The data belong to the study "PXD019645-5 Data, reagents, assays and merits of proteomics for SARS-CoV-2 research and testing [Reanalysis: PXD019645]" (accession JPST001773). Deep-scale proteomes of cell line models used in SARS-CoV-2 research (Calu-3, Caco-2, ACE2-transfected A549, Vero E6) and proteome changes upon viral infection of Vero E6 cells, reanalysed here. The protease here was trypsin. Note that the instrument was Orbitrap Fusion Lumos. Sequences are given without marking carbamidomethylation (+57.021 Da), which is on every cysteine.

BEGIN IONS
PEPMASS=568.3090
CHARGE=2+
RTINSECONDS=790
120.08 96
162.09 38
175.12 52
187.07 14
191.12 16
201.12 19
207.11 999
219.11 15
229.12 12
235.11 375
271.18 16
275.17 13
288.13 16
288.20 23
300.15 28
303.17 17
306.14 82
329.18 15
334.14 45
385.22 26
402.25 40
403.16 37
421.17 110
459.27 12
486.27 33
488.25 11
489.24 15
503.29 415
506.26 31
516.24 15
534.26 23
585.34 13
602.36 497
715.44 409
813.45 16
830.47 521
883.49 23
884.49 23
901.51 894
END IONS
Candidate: YAADLLSNIR - 0.99
Formula: C50H82N14O16; Theoretical neutral mass: 1134.6033 Da; Matched intensity: 85%; Observed mass: 1134.603 Da; Residues the ladder does not order: Y1-A2, L6-S7
Assigned peaks:
175.12 → y(1)+
288.20 → y(2)+
402.25 → y(3)+
602.36 → y(5)+
715.44 → y(6)+
830.47 → y(7)+
901.51 → y(8)+
235.11 → b(2)+
306.14 → b(3)+
421.17 → b(4)+
534.26 → b(5)+
271.18 → y(2)-NH3+
385.22 → y(3)-NH3+
585.34 → y(5)-NH3+
813.45 → y(7)-NH3+
883.49 → y(8)-H2O+
288.13 → b(3)-H2O+
403.16 → b(4)-H2O+
516.24 → b(5)-H2O+
207.11 → a(2)+
506.26 → a(5)+
187.07 → internal AD
201.12 → internal LS
229.12 → internal DL
300.15 → internal ADL
884.49 → y(8)-H2O+ isotope